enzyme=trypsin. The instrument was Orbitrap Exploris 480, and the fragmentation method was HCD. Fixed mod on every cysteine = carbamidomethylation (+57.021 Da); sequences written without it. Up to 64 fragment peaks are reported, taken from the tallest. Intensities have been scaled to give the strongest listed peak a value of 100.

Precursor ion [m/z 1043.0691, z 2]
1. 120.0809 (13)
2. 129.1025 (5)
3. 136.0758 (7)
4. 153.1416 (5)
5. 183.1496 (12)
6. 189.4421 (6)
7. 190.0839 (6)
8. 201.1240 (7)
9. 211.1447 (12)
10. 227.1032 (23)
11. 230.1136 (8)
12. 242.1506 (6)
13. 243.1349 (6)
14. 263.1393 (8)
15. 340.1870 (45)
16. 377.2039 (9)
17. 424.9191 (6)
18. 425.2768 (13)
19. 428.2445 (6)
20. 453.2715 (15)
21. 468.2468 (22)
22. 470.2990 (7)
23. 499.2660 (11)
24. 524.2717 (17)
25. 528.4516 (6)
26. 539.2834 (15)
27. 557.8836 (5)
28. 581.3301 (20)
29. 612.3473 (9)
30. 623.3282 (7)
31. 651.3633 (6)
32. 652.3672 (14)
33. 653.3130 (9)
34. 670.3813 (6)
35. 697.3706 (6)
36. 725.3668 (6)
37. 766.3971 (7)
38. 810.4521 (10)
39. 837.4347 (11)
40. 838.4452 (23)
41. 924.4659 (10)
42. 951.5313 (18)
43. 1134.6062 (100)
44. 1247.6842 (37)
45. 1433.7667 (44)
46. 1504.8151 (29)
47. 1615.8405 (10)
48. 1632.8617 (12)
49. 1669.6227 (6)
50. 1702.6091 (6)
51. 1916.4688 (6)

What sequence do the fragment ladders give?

At charge 2+, a precursor m/z of 1043.0691 gives a neutral mass of 2084.124 Da.

Reading the y ions from the C-terminus, with water plus a proton (19.018) as the start:
y? 377.2039: +358.1861 = an unassigned stretch
y? 524.2717: +147.0678 = F
y? 653.3130: +129.0413 = E
y? 766.3971: +113.0841 = L/I
y? 837.4347: +71.0376 = A
y? 924.4659: +87.0312 = S
y? 1134.6062: +210.1403 = a gap, perhaps L/I + P
y? 1247.6842: +113.0780 = L/I
y? 1433.7667: +186.0825 = W
y? 1504.8151: +71.0484 = A
y? 1632.8617: +128.0466 = Q
MH+ minus the last y ion: 452.27 = an unassigned stretch

Series: b; read from: N-terminus; start: a proton (1.007):
b2 211.1447: +210.1374 = a gap, perhaps L/I + P
b3 340.1870: +129.0423 = E
b4 453.2715: +113.0845 = L/I
b5 581.3301: +128.0586 = Q
b6 652.3672: +71.0371 = A
b7 838.4452: +186.0780 = W
b8 951.5313: +113.0861 = L/I

Result: <gap 210.1374>ELQAWL<gap 210.1403>SALEF<gap 358.1861>, incomplete where a mass is shown. I and L are not distinguished.

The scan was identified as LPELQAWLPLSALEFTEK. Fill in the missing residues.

- LP: calculated 210.137, observed 210.1374
- PL: calculated 210.137, observed 210.1403
- TEK: calculated 358.185, observed 358.1861
The peptide's calculated mass is 2084.119 Da.

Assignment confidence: 0.99
Fragment matches: 120.0809 = immonium F, 129.1025 = y1-H2O, 183.1496 = a2, 201.1240 = internal-LS, 211.1447 = b2, 227.1032 = internal-PE, 242.1506 = internal-LQ, 243.1349 = internal-EL, 340.1870 = b3, 377.2039 = y3, 425.2768 = a4, 453.2715 = b4, 468.2468 = internal-PELQ, 499.2660 = internal-LQAW, 524.2717 = y4, 539.2834 = internal-PELQA, 581.3301 = b5, 652.3672 = b6, 653.3130 = y5, 725.3668 = internal-PELQAW, 766.3971 = y6, 810.4521 = a7, 837.4347 = y7, 838.4452 = b7, 924.4659 = y8, 951.5313 = b8, 1134.6062 = y10, 1247.6842 = y11, 1433.7667 = y12, 1504.8151 = y13, 1615.8405 = y14-NH3, 1632.8617 = y14